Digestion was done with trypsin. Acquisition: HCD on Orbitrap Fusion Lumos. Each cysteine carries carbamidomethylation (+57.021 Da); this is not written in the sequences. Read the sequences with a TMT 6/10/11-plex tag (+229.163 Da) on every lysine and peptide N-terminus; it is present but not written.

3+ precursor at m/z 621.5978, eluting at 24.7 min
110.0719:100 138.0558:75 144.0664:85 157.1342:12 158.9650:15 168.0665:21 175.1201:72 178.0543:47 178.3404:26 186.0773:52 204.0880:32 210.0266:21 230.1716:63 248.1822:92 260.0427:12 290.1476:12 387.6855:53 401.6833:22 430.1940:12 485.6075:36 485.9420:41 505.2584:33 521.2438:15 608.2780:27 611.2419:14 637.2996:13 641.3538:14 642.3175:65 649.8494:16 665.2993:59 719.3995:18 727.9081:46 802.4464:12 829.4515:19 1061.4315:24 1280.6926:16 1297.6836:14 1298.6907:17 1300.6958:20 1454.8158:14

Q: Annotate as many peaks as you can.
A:
175.1201  y1+
505.2584  y4+
642.3175  y5+
1061.4315  y9+
521.2438  b2+
608.2780  b3+
665.2993  b4+
401.6833  b5++
430.1940  b6++
611.2419  b9++
637.2996  a4+
110.0719  imm(H)
230.1716  cleaved tag

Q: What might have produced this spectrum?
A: MCSGHGSCDHGICR
Certainty: confident, 99%

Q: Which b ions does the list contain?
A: b2, b3, b4, b5, b6 and b9.

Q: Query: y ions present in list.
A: y1, y4, y5 and y9.

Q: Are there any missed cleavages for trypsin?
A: No site was missed.

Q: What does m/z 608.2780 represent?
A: Peak at m/z 608.2780, assigned b3+: the first 3 residues (MCS), charge 1+.